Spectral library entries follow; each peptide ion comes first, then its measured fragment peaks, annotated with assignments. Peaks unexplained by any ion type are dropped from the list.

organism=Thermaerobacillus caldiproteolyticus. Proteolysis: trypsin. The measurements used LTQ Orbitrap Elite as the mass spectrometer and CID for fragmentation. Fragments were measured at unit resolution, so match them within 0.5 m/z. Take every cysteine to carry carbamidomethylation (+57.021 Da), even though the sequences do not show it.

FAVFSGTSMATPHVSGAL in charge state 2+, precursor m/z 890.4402
(583.4,18) [y6]
(680.4,88) [y7]
(681.4,31) [y7+i]
(692.3,8) [b7-H2O]
(710.5,7) [b7]
(731.8,13) [y15^2]
(763.4,12) [y8-H2O]
(781.5,100) [y8]
(782.5,40) [y8+i]
(797.6,5) [b8]
(825.0,10) [b17^2]
(834.5,11) [y9-H2O]
(835.6,6) [y9-H2O+i]
(852.5,52) [y9]
(853.5,20) [y9+i]
(881.5,5) [precursor-H2O^2]
(910.5,14) [b9-H2O]
(911.6,6) [b9-H2O+i]
(928.6,10) [b9]
(981.5,32) [b10-H2O]
(982.5,18) [b10-H2O+i]
(983.6,26) [y10]
(984.5,15) [y10+i]
(999.5,46) [b10]
(1000.5,21) [b10+i]
(1070.6,24) [y11]
(1071.7,15) [y11+i]
(1171.8,14) [y12]
(1172.6,7) [y12+i]
(1210.6,8) [y13-H2O]
(1211.7,4) [y13-H2O+i]
(1228.7,26) [y13]
(1229.8,13) [y13+i]
(1315.7,25) [y14]
(1316.8,18) [y14+i]
Probability: 99%

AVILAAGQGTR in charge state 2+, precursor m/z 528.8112
(276.1,4) [y2]
(284.1,17) [b3]
(333.2,15) [y3]
(369.2,6) [a4]
(397.3,12) [b4]
(440.3,9) [a5]
(443.7,19) [y9^2]
(461.3,7) [y4]
(468.3,25) [b5]
(500.3,4) [y5-H2O]
(518.4,53) [y5]
(519.7,100) [precursor-H2O^2]
(539.4,21) [b6]
(540.3,4) [b6+i]
(589.3,38) [y6]
(596.3,7) [b7]
(643.4,6) [y7-NH3]
(660.4,33) [y7]
(661.5,4) [y7+i]
(724.5,12) [b8]
(773.5,14) [y8]
(781.4,7) [b9]
(882.6,7) [b10]
(886.5,6) [y9]
Probability: 99%

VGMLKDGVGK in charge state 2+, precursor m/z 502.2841
(186.1,6) [y2-H2O]
(204.0,18) [y2]
(288.1,25) [b3]
(303.1,11) [y3]
(360.2,61) [y4]
(361.1,11) [y4+i]
(373.2,33) [a4]
(401.1,15) [b4]
(424.4,55) [y8^2]
(452.9,100) [y9^2]
(457.2,10) [y5-H2O]
(475.2,89) [y5]
(476.2,16) [y5+i]
(529.2,9) [b5]
(585.3,16) [y6-H2O]
(603.3,76) [y6]
(604.4,20) [y6+i]
(626.3,15) [b6-H2O]
(644.3,58) [b6]
(645.3,28) [b6+i]
(698.5,6) [y7-H2O]
(699.4,7) [y7-NH3]
(716.4,49) [y7]
(717.4,15) [y7+i]
(800.4,23) [b8]
(801.4,14) [b8+i]
(847.4,15) [y8]
(857.4,13) [b9]
(904.4,8) [y9]
Probability: 99%